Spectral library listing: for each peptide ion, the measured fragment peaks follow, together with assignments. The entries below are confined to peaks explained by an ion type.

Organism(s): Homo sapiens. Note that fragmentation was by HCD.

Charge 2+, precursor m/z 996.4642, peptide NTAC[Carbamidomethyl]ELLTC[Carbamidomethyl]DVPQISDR
173.128 7 IS-CO internal
175.119 18 y1
188.103 2 a2
198.087 4 b2-H2O
199.072 2 b2-NH3
201.124 5 IS internal
216.098 22 b2
226.119 2 PQ internal
232.075 4 AC[Carbamidomethyl] internal
269.124 6 b3-H2O
270.109 4 b3-NH3
287.135 7 b3
290.080 9 C[Carbamidomethyl]E internal
290.145 3 y2
361.118 7 AC[Carbamidomethyl]E internal
377.177 21 y3
403.164 13 C[Carbamidomethyl]EL internal
447.167 5 b4
474.202 5 AC[Carbamidomethyl]EL internal
490.261 6 y4
558.197 5 b5-H2O
559.185 4 b5-NH3
576.206 11 b5
618.321 4 y5
661.299 4 a6
671.277 7 b6-H2O
672.266 9 b6-NH3
689.284 13 b6
698.351 7 y6-NH3
715.373 100 y6
784.364 4 b7-H2O
785.351 10 b7-NH3
814.442 31 y7
903.423 4 b8
911.462 4 y8-H2O
929.469 13 y8
1089.500 34 y9
1172.549 2 y10-H2O
1173.527 4 y10-NH3
1178.479 2 b10
1190.547 79 y10
1285.611 5 y11-H2O
1303.631 49 y11
1416.709 17 y12
1417.717 18 y12 M+1
1545.747 11 y13
1705.793 11 y14
1776.816 4 y15
Confidence: confident

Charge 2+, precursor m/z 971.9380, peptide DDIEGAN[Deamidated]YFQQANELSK
136.076 44 immonium Y
147.113 16 y1
231.061 38 b2
234.145 58 y2
316.152 14 a3
344.146 47 b3
357.175 10 NEL internal
473.188 51 b4
583.236 12 b6-H2O
590.316 53 y5
661.350 45 y6
716.281 16 b7
772.380 17 y7-NH3
789.408 46 y7
899.458 13 y8-H2O
917.470 51 y8
1064.533 84 y9
1227.600 66 y10
1325.600 15 y11-NH3
1342.618 74 y11
1470.699 100 y13
1599.729 19 y14
Confidence: confident

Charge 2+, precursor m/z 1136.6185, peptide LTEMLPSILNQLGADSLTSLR
175.119 3 y1
197.129 4 b2-H2O
215.139 5 b2
231.100 2 TE internal
261.089 3 EM internal
298.176 5 LPS internal
326.171 12 b3-H2O
344.180 12 b3
362.139 13 TEM internal
475.225 20 b4
560.311 4 a5
570.301 3 b5-H2O
588.309 4 b5
676.400 16 y6
842.960 18 y16 2+
862.457 4 y8
867.462 3 b8-H2O
899.502 4 y17 2+
919.484 25 y9
1032.573 12 y10
1160.644 5 y11
1274.661 25 y12
1387.739 28 y13
1587.884 5 y15
1684.927 100 y16
Confidence: confident